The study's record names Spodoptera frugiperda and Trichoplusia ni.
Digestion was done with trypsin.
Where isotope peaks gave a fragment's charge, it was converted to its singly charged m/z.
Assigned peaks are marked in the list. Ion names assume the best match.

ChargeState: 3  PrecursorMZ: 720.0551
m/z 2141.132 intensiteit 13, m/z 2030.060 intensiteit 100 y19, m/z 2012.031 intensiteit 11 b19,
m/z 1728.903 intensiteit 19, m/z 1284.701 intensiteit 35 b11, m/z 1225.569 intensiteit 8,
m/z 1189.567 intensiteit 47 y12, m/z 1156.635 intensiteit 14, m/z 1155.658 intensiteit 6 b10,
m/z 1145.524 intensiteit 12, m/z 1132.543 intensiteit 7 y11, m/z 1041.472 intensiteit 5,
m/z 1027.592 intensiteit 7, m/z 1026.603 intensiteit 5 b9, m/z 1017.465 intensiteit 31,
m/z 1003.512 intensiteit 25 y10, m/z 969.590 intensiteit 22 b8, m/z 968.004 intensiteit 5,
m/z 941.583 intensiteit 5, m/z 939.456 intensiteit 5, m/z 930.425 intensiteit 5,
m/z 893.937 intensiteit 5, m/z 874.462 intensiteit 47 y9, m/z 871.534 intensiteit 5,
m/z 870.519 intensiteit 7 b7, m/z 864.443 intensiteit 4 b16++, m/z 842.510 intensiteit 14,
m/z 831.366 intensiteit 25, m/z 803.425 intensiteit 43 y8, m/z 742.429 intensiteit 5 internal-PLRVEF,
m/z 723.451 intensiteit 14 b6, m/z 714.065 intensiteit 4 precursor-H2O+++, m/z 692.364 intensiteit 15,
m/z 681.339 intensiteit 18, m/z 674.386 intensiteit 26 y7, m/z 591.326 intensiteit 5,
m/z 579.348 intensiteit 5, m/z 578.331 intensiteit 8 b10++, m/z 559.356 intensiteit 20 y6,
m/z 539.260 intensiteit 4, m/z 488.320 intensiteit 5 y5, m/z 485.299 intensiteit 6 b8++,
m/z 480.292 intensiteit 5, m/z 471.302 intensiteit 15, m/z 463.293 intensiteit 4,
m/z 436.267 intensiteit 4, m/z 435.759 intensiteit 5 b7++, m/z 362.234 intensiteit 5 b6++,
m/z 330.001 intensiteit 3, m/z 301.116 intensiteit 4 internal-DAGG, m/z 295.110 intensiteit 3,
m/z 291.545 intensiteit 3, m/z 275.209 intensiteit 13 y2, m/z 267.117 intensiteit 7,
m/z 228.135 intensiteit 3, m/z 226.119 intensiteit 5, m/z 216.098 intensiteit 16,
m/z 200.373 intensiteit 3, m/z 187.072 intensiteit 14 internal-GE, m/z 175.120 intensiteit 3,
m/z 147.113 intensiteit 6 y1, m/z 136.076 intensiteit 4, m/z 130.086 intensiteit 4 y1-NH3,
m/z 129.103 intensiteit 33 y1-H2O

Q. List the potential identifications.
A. KPLRVEFVGEEAEDAGGVKK [0.99]

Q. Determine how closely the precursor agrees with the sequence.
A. The calculated m/z equals 720.0549; accordingly, the error equals +0.2 ppm.

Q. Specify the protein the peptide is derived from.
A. Probable E3 ubiquitin-protein ligase HERC3 isoform X1 (LOC118268157, A0A9R0EBV1, Spodoptera frugiperda), residues 745 to 764 (shared; other genes: 2).

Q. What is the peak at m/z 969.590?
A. Ion: b8. m/z: 969.590. Corresponds to the first 8 residues (KPLRVEFV), charge 1+.

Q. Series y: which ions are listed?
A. y1, y2, y5, y6, y7, y8, y9, y10, y11, y12 and y19.